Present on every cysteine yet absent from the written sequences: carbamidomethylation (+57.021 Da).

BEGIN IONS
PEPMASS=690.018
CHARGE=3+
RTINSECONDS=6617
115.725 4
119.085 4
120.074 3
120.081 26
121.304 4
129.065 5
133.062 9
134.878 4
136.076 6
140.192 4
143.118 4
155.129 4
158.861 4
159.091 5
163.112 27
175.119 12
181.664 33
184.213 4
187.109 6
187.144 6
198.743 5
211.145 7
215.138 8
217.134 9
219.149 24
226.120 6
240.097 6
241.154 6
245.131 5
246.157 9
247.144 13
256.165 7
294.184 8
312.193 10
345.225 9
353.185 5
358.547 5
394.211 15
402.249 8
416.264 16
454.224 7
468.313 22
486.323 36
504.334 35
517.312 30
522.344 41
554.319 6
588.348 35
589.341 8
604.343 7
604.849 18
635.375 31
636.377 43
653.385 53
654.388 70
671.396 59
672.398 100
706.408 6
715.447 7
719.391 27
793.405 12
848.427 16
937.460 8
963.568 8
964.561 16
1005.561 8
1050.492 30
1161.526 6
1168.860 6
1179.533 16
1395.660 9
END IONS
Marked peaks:
imm(F): 120.081
y1: 175.119
a2: 219.149
y2: 246.157
b2: 247.144
int PLT-H2O: 294.184
int PLT: 312.193
y3: 345.225
b3: 394.211
y4: 416.264
y5: 517.312
int PLTIE: 554.319
y6: 588.348
y7: 719.391
y15-H2O(2+): 793.405
y8: 848.427
y10: 1050.492
y11-H2O: 1161.526
y11: 1179.533
Call: FVFAPLTIESDEMATAVAR
Confidence: 0.99
PTMs: none | Chemical formula: C93H146N22O29S | Monoisotopic mass: 2067.0347 Da | From protein: Uncharacterized protein Rv2305 (Rv2305, P9WLD1)

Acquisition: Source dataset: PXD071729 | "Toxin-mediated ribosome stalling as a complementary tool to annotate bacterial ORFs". The sample material stems from Mycobacterium tuberculosis H37Rv. Cleaved with trypsin. Recorded on Orbitrap Eclipse.